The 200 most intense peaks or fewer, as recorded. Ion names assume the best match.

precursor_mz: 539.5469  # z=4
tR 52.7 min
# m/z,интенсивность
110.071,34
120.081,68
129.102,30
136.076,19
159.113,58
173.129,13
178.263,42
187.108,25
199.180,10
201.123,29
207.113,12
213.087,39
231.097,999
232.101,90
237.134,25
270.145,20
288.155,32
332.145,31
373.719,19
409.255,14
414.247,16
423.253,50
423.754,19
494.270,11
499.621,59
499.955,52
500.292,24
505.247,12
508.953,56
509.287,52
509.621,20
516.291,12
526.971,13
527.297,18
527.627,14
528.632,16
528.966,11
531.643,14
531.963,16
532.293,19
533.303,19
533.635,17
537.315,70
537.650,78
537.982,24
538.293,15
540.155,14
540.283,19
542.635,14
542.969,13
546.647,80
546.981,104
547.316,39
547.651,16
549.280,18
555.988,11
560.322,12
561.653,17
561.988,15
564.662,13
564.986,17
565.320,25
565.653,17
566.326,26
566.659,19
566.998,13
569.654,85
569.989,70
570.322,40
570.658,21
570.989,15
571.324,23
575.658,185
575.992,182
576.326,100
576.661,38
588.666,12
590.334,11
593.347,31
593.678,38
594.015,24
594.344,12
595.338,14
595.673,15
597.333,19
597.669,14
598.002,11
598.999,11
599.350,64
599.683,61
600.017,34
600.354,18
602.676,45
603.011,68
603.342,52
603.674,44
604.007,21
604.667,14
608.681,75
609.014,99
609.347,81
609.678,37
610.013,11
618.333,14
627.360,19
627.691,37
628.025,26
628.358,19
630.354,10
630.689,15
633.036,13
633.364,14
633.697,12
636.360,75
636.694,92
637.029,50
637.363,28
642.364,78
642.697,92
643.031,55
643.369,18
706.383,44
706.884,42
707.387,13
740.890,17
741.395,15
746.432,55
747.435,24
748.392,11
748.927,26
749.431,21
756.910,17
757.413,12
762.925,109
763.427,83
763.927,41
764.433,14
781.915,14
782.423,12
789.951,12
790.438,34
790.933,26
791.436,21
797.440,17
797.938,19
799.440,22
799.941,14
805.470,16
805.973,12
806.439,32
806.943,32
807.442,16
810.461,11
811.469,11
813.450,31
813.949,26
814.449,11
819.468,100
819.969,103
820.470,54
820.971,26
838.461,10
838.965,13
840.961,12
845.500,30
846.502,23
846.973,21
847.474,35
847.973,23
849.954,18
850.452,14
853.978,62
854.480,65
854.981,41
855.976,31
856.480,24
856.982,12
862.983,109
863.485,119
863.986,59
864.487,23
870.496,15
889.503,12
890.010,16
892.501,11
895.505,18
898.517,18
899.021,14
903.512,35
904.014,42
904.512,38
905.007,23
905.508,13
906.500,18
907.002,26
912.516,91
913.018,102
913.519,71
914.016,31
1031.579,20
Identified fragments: 231.097 is y2 +PD | 332.145 is y3 +T | 603.011 is y15 3+ | 505.247 is b4 | 618.333 is b5 +I | 746.432 is b6 +K | 373.719 is b6 2+ | 845.500 is b7 +V | 423.253 is b7 2+ | 1031.579 is b8 +W | 516.291 is b8 2+ | 706.383 is b11 2+ +KDH | 762.925 is b12 2+ +L | 508.953 is b12 3+ | 819.468 is b13 2+ +I | 546.647 is b13 3+ | 862.983 is b14 2+ +S | 575.658 is b14 3+ | 912.516 is b15 2+ +V | 608.681 is b15 3+ | 642.364 is b16 3+ +T | 213.087 is y2-H2O | 895.505 is y15-NH3 2+ | 414.247 is b7-H2O 2+ | 810.461 is b13-H2O 2+ | 853.978 is b14-H2O 2+ | 903.512 is b15-H2O 2+ | 207.113 is a2 | 159.113 is int(SV-CO) | 173.129 is int(IS-CO) | 187.108 is int(SV) | 201.123 is int(IS) | 270.145 is int(SVT-H2O) | 288.155 is int(SVT) | 494.270 is int(KDHL) | 110.071 is H immonium | 120.081 is F immonium | 232.101 is y2 13C | 423.754 is b7 2+ 13C | 509.287 is b12 3+ 13C | 509.621 is b12 3+ 13C2 | 546.981 is b13 3+ 13C | 547.316 is b13 3+ 13C2 | 547.651 is b13 3+ 13C3 | 575.992 is b14 3+ 13C | 576.326 is b14 3+ 13C2 | 576.661 is b14 3+ 13C3 | 603.342 is y15 3+ 13C | 603.674 is y15 3+ 13C2 | 604.007 is y15 3+ 13C3 | 609.014 is b15 3+ 13C | 609.347 is b15 3+ 13C2 | 609.678 is b15 3+ 13C3 | 642.697 is b16 3+ 13C | 643.031 is b16 3+ 13C2 | 643.369 is b16 3+ 13C3 | 706.884 is b11 2+ 13C | 707.387 is b11 2+ 13C2 | 747.435 is b6 13C | 763.427 is b12 2+ 13C | 763.927 is b12 2+ 13C2 | 764.433 is b12 2+ 13C3 | 819.969 is b13 2+ 13C | 820.470 is b13 2+ 13C2 | 820.971 is b13 2+ 13C3 | 846.502 is b7 13C | 854.480 is b14-H2O 2+ 13C | 854.981 is b14-H2O 2+ 13C2 | 863.485 is b14 2+ 13C | 863.986 is b14 2+ 13C2 | 864.487 is b14 2+ 13C3 | 904.014 is b15-H2O 2+ 13C | 904.512 is b15-H2O 2+ 13C2 | 905.007 is b15-H2O 2+ 13C3 | 913.018 is b15 2+ 13C | 913.519 is b15 2+ 13C2 | 914.016 is b15 2+ 13C3
Best match: FSNRIKVWKDHLISVTPD - 0.99
Elemental formula: C99H155N27O27 | Mass error: -0.0 ppm | Bonds covered: 12 of 17 | From protein: Inter-alpha-trypsin inhibitor heavy chain H5 (ITIH5, Q86UX2)

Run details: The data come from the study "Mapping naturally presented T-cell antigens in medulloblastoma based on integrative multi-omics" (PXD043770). Sampled organism(s): Homo sapiens. Note that the peptides were measured with no protease digestion. Fragmentation was carried out by HCD, with Orbitrap Fusion Lumos as the instrument.